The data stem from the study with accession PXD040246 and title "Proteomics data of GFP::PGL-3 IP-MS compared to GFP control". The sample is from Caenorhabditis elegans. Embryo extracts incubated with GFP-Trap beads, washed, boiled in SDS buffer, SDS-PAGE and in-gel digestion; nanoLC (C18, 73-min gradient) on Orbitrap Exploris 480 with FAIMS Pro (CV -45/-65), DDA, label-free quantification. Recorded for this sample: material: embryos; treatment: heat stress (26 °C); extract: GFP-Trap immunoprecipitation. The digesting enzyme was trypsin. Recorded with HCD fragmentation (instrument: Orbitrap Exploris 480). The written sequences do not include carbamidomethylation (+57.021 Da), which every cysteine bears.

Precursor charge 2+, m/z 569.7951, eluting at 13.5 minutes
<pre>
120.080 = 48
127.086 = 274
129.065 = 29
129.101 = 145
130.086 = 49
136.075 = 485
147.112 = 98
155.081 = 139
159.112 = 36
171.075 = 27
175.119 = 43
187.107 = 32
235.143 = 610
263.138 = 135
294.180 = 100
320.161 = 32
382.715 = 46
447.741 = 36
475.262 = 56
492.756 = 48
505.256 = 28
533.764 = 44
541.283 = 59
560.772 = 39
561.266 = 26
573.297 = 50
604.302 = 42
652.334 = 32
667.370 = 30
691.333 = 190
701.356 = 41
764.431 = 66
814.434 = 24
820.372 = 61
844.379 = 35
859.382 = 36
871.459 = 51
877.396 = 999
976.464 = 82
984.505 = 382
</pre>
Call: GPP(+15.99)GLQGSQGPK
Confidence: fairly confident, 90%
Molecular formula: C48H79N15O17
Calculated monoisotopic mass: 1137.5778 Da
Error: -1.9 ppm
Bonds covered: 7 of 11
Precursor neutral mass: 1137.576 Da
Matched peaks:
127.086: a2
129.101: y1-18
130.086: y1-17
147.112: y1
155.081: b2
492.756: y10^2
541.283: y11^2
573.297: y6
701.356: y7
814.434: y8
871.459: y9
984.505: y10